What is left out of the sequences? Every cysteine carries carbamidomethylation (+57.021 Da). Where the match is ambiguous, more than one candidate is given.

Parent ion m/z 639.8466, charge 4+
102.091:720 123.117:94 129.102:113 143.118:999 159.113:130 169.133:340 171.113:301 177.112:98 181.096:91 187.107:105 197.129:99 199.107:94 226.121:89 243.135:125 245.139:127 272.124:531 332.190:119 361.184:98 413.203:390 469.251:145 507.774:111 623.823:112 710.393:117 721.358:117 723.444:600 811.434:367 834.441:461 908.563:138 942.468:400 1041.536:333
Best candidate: GIPVATHASGIPTVDVVMTQLHAGGK
Confidence: 0.90
Monoisotopic mass: 2555.3530 Da | Matched intensity: 59% | Cleavages seen: 8 of 25
Labelled peaks: y4 at 332.19 | y5 at 469.25 | y7 at 710.39 | y8 at 811.43 | y9 at 942.47 | y10 at 1041.54 | b2 at 171.11 | b9 at 834.44 | y1-H2O at 129.10 | y2-NH3 at 187.11 | a2 at 143.12 | internal-PV-CO at 169.13 | internal-PT-H2O at 181.10 | internal-PV at 197.13 | internal-PT at 199.11 | internal-PTVD at 413.20

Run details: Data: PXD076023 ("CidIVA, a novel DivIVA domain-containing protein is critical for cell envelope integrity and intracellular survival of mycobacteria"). Protease used: trypsin. Peptides were fragmented with HCD and the spectra were recorded on orbitrap.